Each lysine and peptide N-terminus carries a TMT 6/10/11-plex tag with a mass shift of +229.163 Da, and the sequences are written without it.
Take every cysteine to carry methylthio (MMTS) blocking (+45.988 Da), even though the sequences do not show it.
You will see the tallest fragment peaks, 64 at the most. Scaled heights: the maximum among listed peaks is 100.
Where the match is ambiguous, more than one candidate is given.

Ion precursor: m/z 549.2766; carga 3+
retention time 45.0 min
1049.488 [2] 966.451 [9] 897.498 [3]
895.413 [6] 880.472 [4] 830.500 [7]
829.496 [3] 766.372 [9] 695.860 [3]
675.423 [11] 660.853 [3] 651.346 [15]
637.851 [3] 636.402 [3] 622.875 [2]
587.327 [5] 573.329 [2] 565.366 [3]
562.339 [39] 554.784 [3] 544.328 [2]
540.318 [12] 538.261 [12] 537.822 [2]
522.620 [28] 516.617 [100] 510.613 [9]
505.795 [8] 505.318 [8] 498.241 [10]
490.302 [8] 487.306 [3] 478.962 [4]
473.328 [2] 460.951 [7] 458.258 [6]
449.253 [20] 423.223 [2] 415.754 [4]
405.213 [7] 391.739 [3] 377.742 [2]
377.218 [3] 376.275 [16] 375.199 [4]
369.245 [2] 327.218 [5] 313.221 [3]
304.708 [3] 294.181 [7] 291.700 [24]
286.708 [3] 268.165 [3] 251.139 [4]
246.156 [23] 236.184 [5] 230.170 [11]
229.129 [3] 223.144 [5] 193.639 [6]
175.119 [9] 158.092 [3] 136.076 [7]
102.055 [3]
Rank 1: RLT(ph)AEDLYEAR - 99%
Calculated mass: 1644.8075 Da
Bonds covered: 9 of 10
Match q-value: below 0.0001
Organism: Mus musculus
Residues the ladder does not order: L2-T3
Interpreted peaks:
E immonium 102.055
Y immonium 136.076
y1-NH3+ 158.092
y1+ 175.119
b1++ 193.639
y2-NH3+ 229.129
cleaved tag 230.170
y2+ 246.156
b3-H3PO4++ 291.700
b4-H3PO4++ 327.218
y3+ 375.199
b5-H3PO4++ 391.739
b6-H3PO4++ 449.253
b6++ 498.241
b7-H3PO4++ 505.795
precursor-H3PO4+++ 516.617
y4+ 538.261
b7++ 554.784
b8-H3PO4++ 587.327
y5+ 651.346
y6+ 766.372
y7+ 895.413
b6-H3PO4+ 897.498
y8+ 966.451
y9-H3PO4+ 1049.488

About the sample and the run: The origin of the sample is Mus musculus. Sample conditions: strain: C57BL/6J; material: quadriceps muscle; extract: TiO2 phosphopeptide enrichment (acetyl-lysine flow-through); sex: female; mixed groups: young, aged, aged + Corylin, pooled reference. Digested with trypsin. Spectra from Orbitrap Fusion Lumos.